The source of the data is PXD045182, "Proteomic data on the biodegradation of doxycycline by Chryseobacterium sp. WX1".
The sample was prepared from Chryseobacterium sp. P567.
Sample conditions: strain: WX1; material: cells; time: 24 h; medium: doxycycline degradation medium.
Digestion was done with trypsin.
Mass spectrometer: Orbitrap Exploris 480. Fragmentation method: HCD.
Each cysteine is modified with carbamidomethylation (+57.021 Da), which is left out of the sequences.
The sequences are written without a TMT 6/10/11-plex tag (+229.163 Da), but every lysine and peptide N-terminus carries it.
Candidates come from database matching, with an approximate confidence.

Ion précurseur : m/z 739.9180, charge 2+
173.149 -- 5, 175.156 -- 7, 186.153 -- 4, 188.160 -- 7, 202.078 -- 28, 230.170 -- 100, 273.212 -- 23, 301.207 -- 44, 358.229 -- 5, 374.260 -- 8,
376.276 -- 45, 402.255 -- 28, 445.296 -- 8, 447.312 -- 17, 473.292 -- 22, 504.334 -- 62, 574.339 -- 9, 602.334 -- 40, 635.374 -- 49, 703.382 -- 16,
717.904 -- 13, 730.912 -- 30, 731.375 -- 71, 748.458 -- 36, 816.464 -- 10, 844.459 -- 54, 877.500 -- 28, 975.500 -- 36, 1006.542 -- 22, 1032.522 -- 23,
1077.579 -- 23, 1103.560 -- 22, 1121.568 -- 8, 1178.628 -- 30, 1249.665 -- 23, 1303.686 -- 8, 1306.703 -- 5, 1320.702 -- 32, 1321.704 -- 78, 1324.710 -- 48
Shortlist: {"ATAEELMGAK": "leaning", "ATAEEIMGAK": "doubtful"}
These differ only by I and L, which have the same mass.
Observed mass: 1477.821 Da
Peak assignments (best match): 230.170 is cleaved tag; 273.212 is a1; 301.207 is b1; 374.260 is a2; 376.276 is y1; 402.255 is b2; 445.296 is a3; 447.312 is y2; 473.292 is b3; 504.334 is y3; 574.339 is a4; 602.334 is b4; 635.374 is y4; 703.382 is a5; 730.912 is parent-H2O(2+); 731.375 is b5; 748.458 is y5; 816.464 is a6; 844.459 is b6; 877.500 is y6; 975.500 is b7; 1006.542 is y7; 1032.522 is b8; 1077.579 is y8; 1103.560 is b9; 1178.628 is y9